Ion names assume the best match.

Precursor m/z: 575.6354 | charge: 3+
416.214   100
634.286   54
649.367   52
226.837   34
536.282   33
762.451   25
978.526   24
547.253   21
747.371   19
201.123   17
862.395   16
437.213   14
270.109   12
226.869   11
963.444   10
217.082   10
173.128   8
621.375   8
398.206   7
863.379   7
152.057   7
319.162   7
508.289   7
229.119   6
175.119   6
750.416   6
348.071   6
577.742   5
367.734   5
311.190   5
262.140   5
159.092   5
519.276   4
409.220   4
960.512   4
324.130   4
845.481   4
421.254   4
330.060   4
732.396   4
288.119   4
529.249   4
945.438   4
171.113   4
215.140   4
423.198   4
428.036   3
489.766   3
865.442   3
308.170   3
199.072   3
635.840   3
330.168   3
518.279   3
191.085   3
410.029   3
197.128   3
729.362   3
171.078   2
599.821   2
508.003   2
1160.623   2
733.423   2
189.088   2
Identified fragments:
m/z 262.140: y2
m/z 319.162: y3
m/z 416.214: y4
m/z 547.253: y5
m/z 634.286: y6
m/z 747.371: y7
m/z 862.395: y8
m/z 963.444: y9
m/z 229.119: b2
m/z 437.213: b4
m/z 536.282: b5
m/z 649.367: b6
m/z 762.451: b7
m/z 978.526: b9
m/z 489.766: b9^2
m/z 398.206: y4-18
m/z 529.249: y5-18
m/z 729.362: y7-18
m/z 945.438: y9-18
m/z 635.840: y12-18^2
m/z 845.481: b8-18
m/z 960.512: b9-18
m/z 1160.623: b11-18
m/z 201.123: a2
m/z 409.220: a4
m/z 508.289: a5
m/z 621.375: a6
m/z 189.088: int. TD-28
m/z 197.128: int. IT-18
m/z 199.072: int. TD-18
m/z 215.140: int. IT
m/z 217.082: int. TD
m/z 270.109: int. PGD
m/z 308.170: int. AHV
m/z 324.130: int. DAH
m/z 330.168: int. ITD
m/z 421.254: int. AHVL
m/z 423.198: int. DAHV
ID: LDAHVLITDLSMPGDK, 0.99
Formula: C75H125N19O25S; Intensity explained: 77%; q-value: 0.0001; Species: Escherichia coli; Observed mass: 1723.884 Da

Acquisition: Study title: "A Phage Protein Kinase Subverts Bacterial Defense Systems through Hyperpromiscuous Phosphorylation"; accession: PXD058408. The sample was prepared from Escherichia coli. Recorded for this sample: material: cells. For digestion, trypsin was used. Ions fragmented via HCD.